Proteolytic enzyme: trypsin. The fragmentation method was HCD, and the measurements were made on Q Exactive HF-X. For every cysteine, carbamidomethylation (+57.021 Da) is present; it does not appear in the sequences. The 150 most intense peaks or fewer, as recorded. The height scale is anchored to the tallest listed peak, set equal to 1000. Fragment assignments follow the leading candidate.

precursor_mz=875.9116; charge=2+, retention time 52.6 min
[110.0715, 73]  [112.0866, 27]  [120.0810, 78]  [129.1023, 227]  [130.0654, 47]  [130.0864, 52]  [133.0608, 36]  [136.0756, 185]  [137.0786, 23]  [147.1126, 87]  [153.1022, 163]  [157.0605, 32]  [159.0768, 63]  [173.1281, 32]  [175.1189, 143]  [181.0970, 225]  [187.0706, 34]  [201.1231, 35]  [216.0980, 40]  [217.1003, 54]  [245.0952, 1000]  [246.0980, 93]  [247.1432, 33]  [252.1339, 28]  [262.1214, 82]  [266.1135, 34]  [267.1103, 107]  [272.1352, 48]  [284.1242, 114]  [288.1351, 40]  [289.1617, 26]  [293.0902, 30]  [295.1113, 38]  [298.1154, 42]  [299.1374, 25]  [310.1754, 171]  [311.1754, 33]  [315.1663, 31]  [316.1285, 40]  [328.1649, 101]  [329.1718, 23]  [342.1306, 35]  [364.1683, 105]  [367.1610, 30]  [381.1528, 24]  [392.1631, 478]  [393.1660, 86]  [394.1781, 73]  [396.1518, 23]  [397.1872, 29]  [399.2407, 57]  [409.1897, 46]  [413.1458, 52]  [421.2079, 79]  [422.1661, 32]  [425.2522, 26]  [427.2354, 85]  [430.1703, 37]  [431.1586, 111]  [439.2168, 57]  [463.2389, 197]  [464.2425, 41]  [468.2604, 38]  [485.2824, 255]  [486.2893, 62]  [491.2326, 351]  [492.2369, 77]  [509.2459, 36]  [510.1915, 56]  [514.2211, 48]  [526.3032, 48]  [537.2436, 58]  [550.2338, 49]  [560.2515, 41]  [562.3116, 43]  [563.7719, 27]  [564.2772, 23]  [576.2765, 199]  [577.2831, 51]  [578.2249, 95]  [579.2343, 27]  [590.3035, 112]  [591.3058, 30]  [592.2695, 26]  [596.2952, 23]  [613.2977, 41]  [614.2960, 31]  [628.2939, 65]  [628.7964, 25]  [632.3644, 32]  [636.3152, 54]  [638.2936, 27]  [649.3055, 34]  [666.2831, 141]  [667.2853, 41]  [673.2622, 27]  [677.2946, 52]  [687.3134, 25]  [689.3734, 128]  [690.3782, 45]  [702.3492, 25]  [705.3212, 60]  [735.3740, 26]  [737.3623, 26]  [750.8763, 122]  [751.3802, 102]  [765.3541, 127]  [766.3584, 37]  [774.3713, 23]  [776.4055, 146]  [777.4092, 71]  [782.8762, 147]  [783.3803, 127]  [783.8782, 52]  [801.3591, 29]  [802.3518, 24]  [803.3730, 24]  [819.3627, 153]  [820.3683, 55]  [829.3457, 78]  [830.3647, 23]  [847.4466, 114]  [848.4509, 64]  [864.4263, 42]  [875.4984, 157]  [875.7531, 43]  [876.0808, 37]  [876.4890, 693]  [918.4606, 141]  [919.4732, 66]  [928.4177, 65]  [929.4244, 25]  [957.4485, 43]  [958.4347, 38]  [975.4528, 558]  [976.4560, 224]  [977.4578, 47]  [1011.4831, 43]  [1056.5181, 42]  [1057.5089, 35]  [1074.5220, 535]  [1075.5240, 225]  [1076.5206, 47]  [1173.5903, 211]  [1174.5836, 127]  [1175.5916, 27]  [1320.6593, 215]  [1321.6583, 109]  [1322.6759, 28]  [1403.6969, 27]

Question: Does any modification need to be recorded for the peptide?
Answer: Yes. Modification entry: oxidation on M4.

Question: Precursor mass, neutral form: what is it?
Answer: Evaluating 2 × (m/z − 1.00728) gives 1749.809 Da.

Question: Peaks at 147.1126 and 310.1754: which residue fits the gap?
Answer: The distance between the peaks is 163.0628, which fits the residue mass of tyrosine (Y), 163.0633.

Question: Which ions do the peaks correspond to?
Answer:
ion	m/z
y1	147.1126
y2	310.1754
y3	439.2168
y4	576.2765
y5	705.3212
y6	819.3627
y8	975.4528
y9	1074.5220
y10	1173.5903
y11	1320.6593
y13 2+	782.8762
b2	187.0706
b3	284.1242
b4	431.1586
b5	578.2249
b6	677.2946
y1-H2O	129.1023
y1-NH3	130.0864
y3-H2O	421.2079
y5-H2O	687.3134
y6-H2O	801.3591
y8-H2O	957.4485
y8-NH3	958.4347
y9-H2O	1056.5181
y12-CH4SO	1403.6969
y13-CH4SO 2+	750.8763
b3-H2O	266.1135
b4-CH4SO	367.1610
b4-H2O	413.1458
b6-CH4SO	613.2977
a2	159.0768
a5	550.2338
a6	649.3055
internal-NEH	381.1528
internal-PM(+15.99)F	392.1631
internal-M(+15.99)FV	394.1781
internal-EHE	396.1518
internal-HEY	430.1703
internal-PM(+15.99)FV	491.2326
internal-NEHE	510.1915
internal-PM(+15.99)FVV	590.3035
Imm-H	110.0715
Imm-F	120.0810
Imm-Y	136.0756
Imm-Y isotope	137.0786
y2 isotope	311.1754
internal-PM(+15.99)F isotope	393.1660
internal-PM(+15.99)FV isotope	492.2369
y4 isotope	577.2831
internal-PM(+15.99)FVV isotope	591.3058
b6-CH4SO isotope	614.2960
y13-CH4SO 2+ isotope	751.3802
y13 2+ isotope	783.3803
y13 2+ 2nd isotope	783.8782
y6 isotope	820.3683
y8 isotope	976.4560
y8 2nd isotope	977.4578
y9 isotope	1075.5240
y9 2nd isotope	1076.5206
y10 isotope	1174.5836
y10 2nd isotope	1175.5916
y11 isotope	1321.6583

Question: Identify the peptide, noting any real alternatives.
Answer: DAPM(+15.99)FVVGVNEHEYK, confident

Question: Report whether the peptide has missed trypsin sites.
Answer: No missed cleavages.